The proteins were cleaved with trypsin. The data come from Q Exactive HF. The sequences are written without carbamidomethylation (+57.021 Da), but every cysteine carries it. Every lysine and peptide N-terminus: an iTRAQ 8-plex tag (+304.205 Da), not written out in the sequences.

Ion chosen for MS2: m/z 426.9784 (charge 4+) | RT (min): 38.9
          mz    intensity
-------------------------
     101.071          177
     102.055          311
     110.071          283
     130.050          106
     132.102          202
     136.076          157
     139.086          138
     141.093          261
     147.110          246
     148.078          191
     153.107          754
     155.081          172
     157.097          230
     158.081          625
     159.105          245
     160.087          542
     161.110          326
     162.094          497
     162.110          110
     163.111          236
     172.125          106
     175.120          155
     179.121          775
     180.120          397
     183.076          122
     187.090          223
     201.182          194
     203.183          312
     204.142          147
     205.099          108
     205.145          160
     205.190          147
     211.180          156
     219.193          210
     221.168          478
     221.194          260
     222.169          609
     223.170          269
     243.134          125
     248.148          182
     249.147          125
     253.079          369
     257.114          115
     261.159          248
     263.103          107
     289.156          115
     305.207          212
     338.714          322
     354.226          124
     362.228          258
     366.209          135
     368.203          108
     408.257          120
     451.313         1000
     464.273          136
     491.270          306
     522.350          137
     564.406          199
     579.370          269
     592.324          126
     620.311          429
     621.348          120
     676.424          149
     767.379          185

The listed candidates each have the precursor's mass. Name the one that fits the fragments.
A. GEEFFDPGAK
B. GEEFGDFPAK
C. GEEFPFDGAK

A
b and y ions that find a matching peak: 9 for A, 6 for B and 7 for C.

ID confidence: 99%
Peak assignments:
| m/z | ion |
|---|---|
| 102.06 | imm(E) |
| 305.21 | tag ion |
| 338.71 | y4²⁺ |
| 362.23 | b1 |
| 451.31 | y1 |
| 491.27 | b2 |
| 522.35 | y2 |
| 579.37 | y3 |
| 620.31 | b3 |
| 676.42 | y4 |
| 767.38 | b4 |